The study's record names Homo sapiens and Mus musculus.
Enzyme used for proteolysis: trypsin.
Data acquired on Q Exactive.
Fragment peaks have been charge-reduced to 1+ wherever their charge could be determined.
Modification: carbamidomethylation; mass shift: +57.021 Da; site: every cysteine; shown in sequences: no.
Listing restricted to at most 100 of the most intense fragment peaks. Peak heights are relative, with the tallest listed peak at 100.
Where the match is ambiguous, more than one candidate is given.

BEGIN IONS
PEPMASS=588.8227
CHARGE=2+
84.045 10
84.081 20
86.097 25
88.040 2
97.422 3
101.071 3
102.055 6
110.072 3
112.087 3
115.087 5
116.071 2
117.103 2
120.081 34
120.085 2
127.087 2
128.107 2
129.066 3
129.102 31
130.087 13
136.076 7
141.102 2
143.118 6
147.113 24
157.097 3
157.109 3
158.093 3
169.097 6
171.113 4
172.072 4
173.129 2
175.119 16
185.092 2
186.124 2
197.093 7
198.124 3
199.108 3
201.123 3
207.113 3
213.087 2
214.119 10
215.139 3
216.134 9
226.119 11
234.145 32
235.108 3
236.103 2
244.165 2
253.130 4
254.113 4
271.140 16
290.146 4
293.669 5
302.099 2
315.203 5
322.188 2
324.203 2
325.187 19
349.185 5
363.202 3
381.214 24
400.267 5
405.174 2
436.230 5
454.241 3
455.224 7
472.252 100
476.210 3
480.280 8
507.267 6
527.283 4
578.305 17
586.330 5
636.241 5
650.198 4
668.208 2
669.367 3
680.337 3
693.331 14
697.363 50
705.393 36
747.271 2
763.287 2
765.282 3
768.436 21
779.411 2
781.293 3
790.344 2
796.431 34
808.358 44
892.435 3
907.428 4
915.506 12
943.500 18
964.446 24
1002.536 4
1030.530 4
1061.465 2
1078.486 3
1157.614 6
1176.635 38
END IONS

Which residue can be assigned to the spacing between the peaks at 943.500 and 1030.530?
Gap 87.030: serine (S), residue mass 87.032.

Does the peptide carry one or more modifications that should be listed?
No, there is none to report.

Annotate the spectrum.
y1 +K = 147.113; y2 +S = 234.145; y3 +F = 381.214; y4 +V = 480.280; y6 +PQ = 705.393; b4 = 472.252; b6 +PQ = 697.363; b6^2 = 349.185; b7 +V = 796.431; b8 +F = 943.500; b9 +S = 1030.530; y1-H2O = 129.102; y1-NH3 = 130.087; y2-H2O = 216.134; y3-H2O = 363.202; b4-H2O = 454.241; b4-NH3 = 455.224; b6-NH3 = 680.337; b7-NH3 = 779.411; a6 = 669.367; a7 = 768.436; a8 = 915.506; a9 = 1002.536; parent = 1176.635; internal IS-CO = 173.129; internal DP-CO = 185.092; internal PQ-CO = 198.124; internal IS = 201.123; internal FS-CO = 207.113; internal DP = 213.087; internal PQ = 226.119; internal FS = 235.108; internal PQV = 325.187; Q-NH3 immonium = 84.045; K-NH3 immonium = 84.081; L/I immonium = 86.097; D immonium = 88.040; Q immonium = 101.071; R-NH3 immonium = 112.087; F immonium = 120.081

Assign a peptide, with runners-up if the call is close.
RISDPQVFSK [99%]

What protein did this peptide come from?
Filamin A-interacting protein 1-like (FILIP1L, Q4L180, Homo sapiens), residues 789 to 798 (shared; other genes: 1).